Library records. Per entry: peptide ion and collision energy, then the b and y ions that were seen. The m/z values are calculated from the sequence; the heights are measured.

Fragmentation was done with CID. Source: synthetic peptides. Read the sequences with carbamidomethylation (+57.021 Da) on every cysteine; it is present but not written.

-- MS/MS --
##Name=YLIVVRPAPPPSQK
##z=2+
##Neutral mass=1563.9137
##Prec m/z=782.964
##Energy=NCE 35
912.567 ... 1000 (b8)
653.362 ... 910 (y6)
644.890 ... 470 (y12^2)
744.477 ... 460 (b6)
977.553 ... 350 (y9)
821.452 ... 290 (y8)
1076.621 ... 280 (y10)
1175.690 ... 220 (y11)
556.309 ... 200 (y5)
277.155 ... 170 (b2)
588.376 ... 170 (b5)
1009.619 ... 160 (b9)
1290.757 ... 140 (b12)
489.307 ... 120 (b4)
1418.815 ... 120 (b13)
390.239 ... 110 (b3)
1288.774 ... 90 (y12)
459.256 ... 70 (y4)
538.814 ... 60 (y10^2)
701.432 ... 60 (y13^2)
1106.672 ... 50 (b10)
505.313 ... 40 (b9^2)
709.911 ... 40 (b13^2)
553.840 ... 30 (b10^2)
724.399 ... 30 (y7)
362.203 ... 20 (y3)
421.268 ... 20 (b7^2)
645.882 ... 20 (b12^2)
841.529 ... 20 (b7)
275.171 ... 10 (y2)

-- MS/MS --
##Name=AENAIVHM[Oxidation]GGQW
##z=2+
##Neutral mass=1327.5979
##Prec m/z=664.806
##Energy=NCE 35
830.361 ... 1000 (y7)
562.761 ... 960 (b11^2)
731.293 ... 890 (y6)
1124.515 ... 450 (b11)
943.445 ... 440 (y8)
499.251 ... 390 (b5)
386.167 ... 350 (b4)
598.320 ... 310 (b6)
564.766 ... 250 (y10^2)
315.130 ... 180 (b3)
507.745 ... 180 (y9^2)
996.457 ... 160 (b10)
1014.483 ... 120 (y9)
735.378 ... 110 (b7)
594.234 ... 100 (y5)
1128.526 ... 100 (y10)
205.097 ... 90 (y1)
939.435 ... 90 (b9)
882.414 ... 80 (b8)
472.226 ... 50 (y8^2)
629.288 ... 50 (y11^2)
333.156 ... 40 (y2)
390.177 ... 40 (y3)
201.087 ... 30 (b2)
447.199 ... 30 (y4)
368.193 ... 20 (b7^2)
470.221 ... 20 (b9^2)
498.732 ... 20 (b10^2)
415.684 ... 10 (y7^2)
441.711 ... 10 (b8^2)

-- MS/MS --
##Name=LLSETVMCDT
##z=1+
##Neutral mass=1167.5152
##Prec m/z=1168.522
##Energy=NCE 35
1049.464 ... 1000 (b9)
625.232 ... 870 (y5)
643.366 ... 700 (b6)
942.354 ... 290 (y8)
774.407 ... 280 (b7)
526.164 ... 240 (y4)
934.437 ... 200 (b8)
726.280 ... 190 (y6)
395.123 ... 100 (y3)
544.298 ... 60 (b5)
443.250 ... 50 (b4)
855.322 ... 50 (y7)

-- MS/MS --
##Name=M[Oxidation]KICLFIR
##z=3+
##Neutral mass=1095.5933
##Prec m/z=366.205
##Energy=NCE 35
435.271 ... 1000 (y3)
288.203 ... 567 (y2)
331.672 ... 367 (b5^2)
354.697 ... 233 (y5^2)
549.252 ... 233 (b4)
275.130 ... 167 (b4^2)
405.206 ... 167 (b6^2)
548.355 ... 167 (y4)
218.139 ... 133 (y3^2)
475.286 ... 133 (y7^2)
662.336 ... 100 (b5)
175.119 ... 67 (y1)
276.138 ... 67 (b2)
274.681 ... 33 (y4^2)
411.239 ... 33 (y6^2)

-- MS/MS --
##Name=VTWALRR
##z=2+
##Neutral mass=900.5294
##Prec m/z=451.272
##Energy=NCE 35
351.214 ... 1000 (y5^2)
727.425 ... 974 (b6)
175.119 ... 790 (y1)
401.738 ... 750 (y6^2)
515.341 ... 303 (y4)
701.421 ... 263 (y5)
201.123 ... 224 (b2)
444.304 ... 224 (y3)
258.174 ... 118 (y4^2)
331.220 ... 105 (y2)
458.240 ... 79 (b4)
387.203 ... 53 (b3)
571.324 ... 39 (b5)
802.468 ... 39 (y6)
364.216 ... 26 (b6^2)

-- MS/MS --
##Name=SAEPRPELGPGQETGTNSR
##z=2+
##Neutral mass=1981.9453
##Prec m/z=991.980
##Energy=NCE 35
848.424 ... 1000 (y16^2)
1442.687 ... 90 (y14)
1216.592 ... 80 (y12)
1348.649 ... 60 (b13)
635.311 ... 50 (y6)
767.368 ... 50 (b7)
1103.508 ... 40 (y11)
937.474 ... 30 (b9)
1046.486 ... 30 (y10)
541.273 ... 20 (b5)
880.452 ... 20 (b8)
948.464 ... 20 (y18^2)
721.847 ... 10 (y14^2)
892.412 ... 10 (y8)
1219.607 ... 10 (b12)

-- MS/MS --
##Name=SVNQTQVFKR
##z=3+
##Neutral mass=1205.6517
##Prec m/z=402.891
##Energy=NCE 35
510.783 ... 1000 (y8^2)
187.108 ... 80 (b2)
389.732 ... 30 (y6^2)
453.761 ... 30 (y7^2)

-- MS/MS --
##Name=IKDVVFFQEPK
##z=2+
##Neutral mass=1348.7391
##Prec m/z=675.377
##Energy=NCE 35
1108.567 ... 1000 (y9)
795.404 ... 760 (y6)
894.472 ... 590 (y7)
618.835 ... 420 (y10^2)
648.335 ... 300 (y5)
993.540 ... 270 (y8)
1106.588 ... 270 (b9)
555.350 ... 250 (b5)
702.419 ... 120 (b6)
357.213 ... 110 (b3)
242.186 ... 100 (b2)
244.166 ... 100 (y2)
456.282 ... 100 (b4)
977.545 ... 100 (b8)
501.267 ... 70 (y4)
849.487 ... 70 (b7)
373.208 ... 30 (y3)
602.324 ... 30 (b10^2)